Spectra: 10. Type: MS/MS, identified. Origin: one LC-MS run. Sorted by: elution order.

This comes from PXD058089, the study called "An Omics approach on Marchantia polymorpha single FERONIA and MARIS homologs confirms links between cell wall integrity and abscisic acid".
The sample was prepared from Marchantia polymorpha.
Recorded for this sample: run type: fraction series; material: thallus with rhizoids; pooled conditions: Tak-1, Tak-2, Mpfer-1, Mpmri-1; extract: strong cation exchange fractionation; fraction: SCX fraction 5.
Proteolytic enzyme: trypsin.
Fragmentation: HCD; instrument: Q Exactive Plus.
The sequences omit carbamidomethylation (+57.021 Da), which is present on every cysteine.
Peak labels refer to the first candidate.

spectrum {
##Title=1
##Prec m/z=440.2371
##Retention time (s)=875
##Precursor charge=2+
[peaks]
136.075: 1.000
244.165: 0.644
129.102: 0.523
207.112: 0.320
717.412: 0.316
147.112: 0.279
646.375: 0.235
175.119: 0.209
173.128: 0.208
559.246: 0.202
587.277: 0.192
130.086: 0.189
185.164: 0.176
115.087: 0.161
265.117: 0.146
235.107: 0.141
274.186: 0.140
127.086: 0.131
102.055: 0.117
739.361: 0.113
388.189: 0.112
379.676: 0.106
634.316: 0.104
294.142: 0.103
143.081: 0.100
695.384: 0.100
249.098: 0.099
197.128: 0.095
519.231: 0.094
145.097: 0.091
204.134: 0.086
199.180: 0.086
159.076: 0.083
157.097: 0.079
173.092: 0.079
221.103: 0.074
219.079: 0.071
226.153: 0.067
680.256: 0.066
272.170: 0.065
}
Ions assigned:
ion	m/z
y1 +K	147.112
b2 +[Gln->pyro-Glu]-QH	249.098
b5 +QAA	519.231
y1-H2O	129.102
y1-NH3	130.086
a2	221.103
ID: [Gln->pyro-Glu]-QHQAALTK (prob. 0.90)
Mods: cyclisation to pyroglutamate on the N-terminus; Observed mass: 878.460 Da

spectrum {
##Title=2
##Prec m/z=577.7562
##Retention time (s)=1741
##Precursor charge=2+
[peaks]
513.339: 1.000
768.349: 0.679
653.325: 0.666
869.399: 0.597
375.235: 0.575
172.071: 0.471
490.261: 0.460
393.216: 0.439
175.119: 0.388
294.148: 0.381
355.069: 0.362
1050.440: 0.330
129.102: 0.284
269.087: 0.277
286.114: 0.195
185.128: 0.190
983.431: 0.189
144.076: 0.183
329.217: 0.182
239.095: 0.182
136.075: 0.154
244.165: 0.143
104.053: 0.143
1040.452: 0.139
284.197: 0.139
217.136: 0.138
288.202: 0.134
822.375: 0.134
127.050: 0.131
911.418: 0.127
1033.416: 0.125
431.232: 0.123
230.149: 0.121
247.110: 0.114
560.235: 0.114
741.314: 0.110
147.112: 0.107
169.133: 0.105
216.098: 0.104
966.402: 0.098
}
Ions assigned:
ion	m/z
y1 +R	175.119
y2 +I	288.202
y3 +S	375.235
y4 +D	490.261
y5 +Y	653.325
y6 +D	768.349
y7 +T	869.399
b2 +NG	172.071
b3 +N	286.114
b3-NH3	269.087
a2	144.076
internal NT	216.098
imm(Y)	136.075
ID: NGNTDYDSIR (prob. 0.99)
Mods: none; Observed mass: 1153.498 Da

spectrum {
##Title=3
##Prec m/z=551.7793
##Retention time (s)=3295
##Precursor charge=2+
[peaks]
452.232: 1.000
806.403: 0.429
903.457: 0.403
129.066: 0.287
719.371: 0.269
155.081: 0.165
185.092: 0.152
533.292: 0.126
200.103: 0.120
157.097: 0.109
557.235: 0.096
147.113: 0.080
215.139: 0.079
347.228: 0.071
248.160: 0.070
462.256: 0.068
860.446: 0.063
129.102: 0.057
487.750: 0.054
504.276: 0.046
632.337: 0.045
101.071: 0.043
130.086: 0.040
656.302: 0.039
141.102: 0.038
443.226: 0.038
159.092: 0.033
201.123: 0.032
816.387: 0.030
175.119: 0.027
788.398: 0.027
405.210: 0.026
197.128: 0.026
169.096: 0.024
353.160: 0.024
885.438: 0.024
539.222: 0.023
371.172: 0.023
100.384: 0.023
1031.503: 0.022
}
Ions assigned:
ion	m/z
y1 +K	147.113
y2 +T	248.160
y3 +V	347.228
y4 +D	462.256
y5 +A	533.292
y6 +W	719.371
y7 +S	806.403
y8 +P	903.457
y8 2+	452.232
y9 2+ +A	487.750
b2 +AG	129.066
b3 +A	200.103
y1-H2O	129.102
y1-NH3	130.086
y7-H2O	788.398
y8-H2O	885.438
y8-H2O 2+	443.226
a2	101.071
internal AP-CO	141.102
internal PS-CO	157.097
internal AP	169.096
internal PS	185.092
internal VT	201.123
internal PSW-H2O	353.160
internal PSW	371.172
internal PSWAD	557.235
internal PSWADV	656.302
imm(W)	159.092
ID: AGAPSWADVTK (prob. 0.99)
Mods: none; Observed mass: 1101.544 Da

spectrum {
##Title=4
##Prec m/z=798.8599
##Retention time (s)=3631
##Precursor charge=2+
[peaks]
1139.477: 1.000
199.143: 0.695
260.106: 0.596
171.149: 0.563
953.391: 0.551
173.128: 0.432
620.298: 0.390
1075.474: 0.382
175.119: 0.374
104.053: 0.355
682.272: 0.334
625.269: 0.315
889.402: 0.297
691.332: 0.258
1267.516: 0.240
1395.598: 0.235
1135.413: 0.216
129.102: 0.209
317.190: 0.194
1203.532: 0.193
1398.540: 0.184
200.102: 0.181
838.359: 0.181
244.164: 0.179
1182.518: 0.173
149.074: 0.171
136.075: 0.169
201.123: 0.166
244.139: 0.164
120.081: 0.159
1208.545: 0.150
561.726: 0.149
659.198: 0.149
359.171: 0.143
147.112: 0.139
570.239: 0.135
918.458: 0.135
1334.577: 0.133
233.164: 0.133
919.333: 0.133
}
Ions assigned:
ion	m/z
y1 +R	175.119
y3 +AA	317.190
y6 +SSE	620.298
y7 +A	691.332
y8 +M[Oxidation]	838.359
y9 +D	953.391
y10 +W	1139.477
y10 2+	570.239
y11 +Q	1267.516
y12 +M	1398.540
b2 +VV	199.143
y10-CH4SO	1075.474
y10-NH3 2+	561.726
y11-CH4SO	1203.532
y11-H2O 2+	625.269
y12-CH4SO	1334.577
a2	171.149
internal MQ	260.106
internal VMQ	359.171
imm(M)	104.053
ID: VVMQWDM[Oxidation]ASSEAAR (prob. 0.99)
Mods: oxidation on M7; Observed mass: 1595.705 Da

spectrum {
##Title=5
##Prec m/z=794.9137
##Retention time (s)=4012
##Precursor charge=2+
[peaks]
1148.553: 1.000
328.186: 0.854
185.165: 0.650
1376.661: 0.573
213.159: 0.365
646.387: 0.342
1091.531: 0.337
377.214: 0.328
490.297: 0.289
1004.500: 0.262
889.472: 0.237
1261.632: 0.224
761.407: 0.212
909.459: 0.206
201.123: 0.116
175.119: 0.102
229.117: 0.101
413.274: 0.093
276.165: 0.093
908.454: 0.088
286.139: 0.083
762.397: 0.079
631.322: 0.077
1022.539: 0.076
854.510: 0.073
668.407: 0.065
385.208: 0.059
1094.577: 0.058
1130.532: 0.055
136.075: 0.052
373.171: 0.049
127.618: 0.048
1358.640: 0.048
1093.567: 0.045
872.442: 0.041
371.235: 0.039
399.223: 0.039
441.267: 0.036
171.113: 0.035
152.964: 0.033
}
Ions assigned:
ion	m/z
y1 +R	175.119
y2 +T	276.165
y3 +T	377.214
y4 +I	490.297
y6 +GV	646.387
y7 +D	761.407
y8 +Q	889.472
y9 +D	1004.500
y10 +S	1091.531
y11 +G	1148.553
y12 +L	1261.632
y12 2+	631.322
y13 +D	1376.661
b2 +IV	213.159
b3 +D	328.186
b4 +L	441.267
y8-NH3	872.442
y11-H2O	1130.532
y13-H2O	1358.640
a2	185.165
a4	413.274
internal LG	171.113
internal DL-CO	201.123
internal DL	229.117
internal DLG	286.139
internal DLGS	373.171
internal VDLG	385.208
ID: IVDLGSDQDGVITTR (prob. 0.99)
Mods: none; Observed mass: 1587.813 Da

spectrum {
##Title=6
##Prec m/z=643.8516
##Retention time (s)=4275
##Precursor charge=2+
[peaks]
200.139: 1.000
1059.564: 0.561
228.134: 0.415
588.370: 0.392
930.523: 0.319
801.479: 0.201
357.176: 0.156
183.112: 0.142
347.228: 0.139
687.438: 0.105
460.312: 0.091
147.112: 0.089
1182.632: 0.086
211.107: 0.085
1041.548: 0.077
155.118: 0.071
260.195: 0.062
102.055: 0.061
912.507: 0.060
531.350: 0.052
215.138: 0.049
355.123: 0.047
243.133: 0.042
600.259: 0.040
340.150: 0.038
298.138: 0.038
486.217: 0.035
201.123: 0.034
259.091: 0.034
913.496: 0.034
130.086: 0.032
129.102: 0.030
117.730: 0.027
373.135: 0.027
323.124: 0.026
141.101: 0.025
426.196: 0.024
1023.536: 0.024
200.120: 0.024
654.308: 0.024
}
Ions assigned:
ion	m/z
y1 +K	147.112
y2 +I	260.195
y3 +S	347.228
y4 +L	460.312
y5 +A	531.350
y6 +G	588.370
y7 +V	687.438
y8 +N	801.479
y9 +E	930.523
y10 +E	1059.564
b2 +NL	228.134
b3 +E	357.176
b4 +E	486.217
b5 +N	600.259
y1-H2O	129.102
y1-NH3	130.086
y9-H2O	912.507
y9-NH3	913.496
y10-H2O	1041.548
b2-NH3	211.107
b3-NH3	340.150
a2	200.139
internal LS-H2O	183.112
internal LS	201.123
internal LE-CO	215.138
internal LE	243.133
internal EE	259.091
internal EEN-H2O	355.123
internal EEN	373.135
imm(E)	102.055
ID: NLEENVGALSIK (prob. 0.99)
Mods: none; Observed mass: 1285.689 Da

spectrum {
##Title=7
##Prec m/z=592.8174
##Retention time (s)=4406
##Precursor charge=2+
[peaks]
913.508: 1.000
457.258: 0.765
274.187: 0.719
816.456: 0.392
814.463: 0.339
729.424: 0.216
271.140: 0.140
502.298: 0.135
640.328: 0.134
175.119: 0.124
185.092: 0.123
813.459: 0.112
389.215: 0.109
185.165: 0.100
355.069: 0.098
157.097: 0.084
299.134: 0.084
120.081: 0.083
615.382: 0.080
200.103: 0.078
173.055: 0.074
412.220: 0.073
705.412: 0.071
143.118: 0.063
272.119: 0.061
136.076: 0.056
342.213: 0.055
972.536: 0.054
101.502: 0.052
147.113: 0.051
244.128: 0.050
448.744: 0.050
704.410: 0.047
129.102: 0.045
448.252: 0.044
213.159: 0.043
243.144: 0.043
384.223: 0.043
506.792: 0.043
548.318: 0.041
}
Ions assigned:
ion	m/z
y1 +R	175.119
y2 +V	274.187
y3 +D	389.215
y4 +L	502.298
y5 +L	615.382
y6 +N	729.424
y7 +S	816.456
y8 +P	913.508
y8 2+	457.258
y9 2+ +V	506.792
b2 +GD	173.055
y8-H2O 2+	448.252
y8-NH3 2+	448.744
a3	244.128
internal PS-CO	157.097
internal PS	185.092
internal PSN	299.134
internal PSNL	412.220
internal PSNLLD	640.328
ID: GDVPSNLLDVR (prob. 0.99)
Mods: none; Observed mass: 1183.620 Da

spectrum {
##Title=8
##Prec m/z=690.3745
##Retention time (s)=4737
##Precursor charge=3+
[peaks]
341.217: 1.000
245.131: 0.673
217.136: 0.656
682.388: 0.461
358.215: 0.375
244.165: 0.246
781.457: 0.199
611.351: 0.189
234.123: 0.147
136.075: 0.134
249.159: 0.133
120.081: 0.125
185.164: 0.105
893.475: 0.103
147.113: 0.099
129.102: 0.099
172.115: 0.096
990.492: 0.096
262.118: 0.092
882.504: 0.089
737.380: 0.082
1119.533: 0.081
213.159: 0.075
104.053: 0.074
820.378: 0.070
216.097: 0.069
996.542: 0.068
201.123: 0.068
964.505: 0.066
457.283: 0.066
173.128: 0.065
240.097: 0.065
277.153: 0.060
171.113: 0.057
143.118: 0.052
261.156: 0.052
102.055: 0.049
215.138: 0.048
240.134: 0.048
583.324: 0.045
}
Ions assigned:
ion	m/z
y1 +K	147.113
y2 +P	244.165
y3 +P	341.217
y3 2+	171.113
y6 +GNV	611.351
y7 +A	682.388
y8 +V	781.457
y9 +T	882.504
y10 +N	996.542
b2 +MI	245.131
b3 +I	358.215
b4 +V	457.283
y1-H2O	129.102
b6-H2O	583.324
a2	217.136
internal SI-CO	173.128
internal IV-CO	185.164
internal SI	201.123
internal IV	213.159
internal IT	215.138
internal NT	216.097
imm(M)	104.053
ID: MIIVGSITGNSNTVAGNVPPK (prob. 0.99)
Mods: none; Observed mass: 2068.102 Da

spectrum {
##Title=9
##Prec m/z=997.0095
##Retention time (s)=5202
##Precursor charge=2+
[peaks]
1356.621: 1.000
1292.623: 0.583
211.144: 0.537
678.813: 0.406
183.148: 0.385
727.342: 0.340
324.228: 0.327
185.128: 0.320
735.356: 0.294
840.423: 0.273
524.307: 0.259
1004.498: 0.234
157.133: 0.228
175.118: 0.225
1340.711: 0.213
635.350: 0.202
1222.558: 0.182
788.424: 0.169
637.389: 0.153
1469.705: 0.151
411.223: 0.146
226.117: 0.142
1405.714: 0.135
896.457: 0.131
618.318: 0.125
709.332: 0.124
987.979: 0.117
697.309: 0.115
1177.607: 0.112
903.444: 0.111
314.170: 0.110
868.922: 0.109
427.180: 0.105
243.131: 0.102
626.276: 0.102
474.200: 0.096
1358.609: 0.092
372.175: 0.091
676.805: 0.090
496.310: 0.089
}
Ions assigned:
ion	m/z
y1 +R	175.118
y5	635.350
y7 +NF	896.457
y11	1356.621
y11 2+	678.813
y12 +L	1469.705
y12 2+	735.356
y14 2+ +PI	840.423
b2 +AL	185.128
b3 +E	314.170
b4 +P	411.223
b5 +I	524.307
b6 +L	637.389
y5-NH3	618.318
y11-CH4SO	1292.623
y12-CH4SO	1405.714
a2	157.133
a5	496.310
internal PI-CO	183.148
internal PI	211.144
internal LE	243.131
internal PIL	324.228
internal DNFP	474.200
ID: ALEPILPTM[Oxidation]DNFPYTVR (prob. 0.99)
Mods: oxidation on M9; Observed mass: 1992.004 Da

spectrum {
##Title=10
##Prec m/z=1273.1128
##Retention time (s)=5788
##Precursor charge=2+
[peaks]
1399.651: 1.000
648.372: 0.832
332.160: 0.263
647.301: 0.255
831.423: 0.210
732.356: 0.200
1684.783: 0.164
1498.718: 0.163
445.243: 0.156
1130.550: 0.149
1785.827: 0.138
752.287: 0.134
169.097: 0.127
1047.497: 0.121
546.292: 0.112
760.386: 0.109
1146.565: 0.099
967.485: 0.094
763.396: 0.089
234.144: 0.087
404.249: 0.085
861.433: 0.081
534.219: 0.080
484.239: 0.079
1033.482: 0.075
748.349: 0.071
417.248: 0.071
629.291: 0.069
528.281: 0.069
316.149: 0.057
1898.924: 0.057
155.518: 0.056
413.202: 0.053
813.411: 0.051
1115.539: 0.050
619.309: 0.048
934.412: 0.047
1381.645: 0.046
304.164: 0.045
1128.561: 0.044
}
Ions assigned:
ion	m/z
y2 +SK	234.144
y4 +GL	404.249
y6 +PF	648.372
y7 +D	763.396
y9 +GF	967.485
y10 +Y	1130.550
y13 +PGD	1399.651
y14 +V	1498.718
y16 +GE	1684.783
y17 +T	1785.827
y18 +L	1898.924
y21 2+ +PAY	1115.539
b3 +SDI	316.149
b4 +P	413.202
b5 +A	484.239
b6 +Y	647.301
b7 +L	760.386
b8 +T	861.433
b10 +GE	1047.497
b11 +V	1146.565
y13-H2O	1381.645
b6-H2O	629.291
b11-H2O	1128.561
a6	619.309
internal PA	169.097
internal PAY	332.160
internal IPAY	445.243
internal PAYLT	546.292
ID: SDIPAYLTGEVPGDYGFDPFGLSK (prob. 0.99)
Mods: none; Observed mass: 2544.211 Da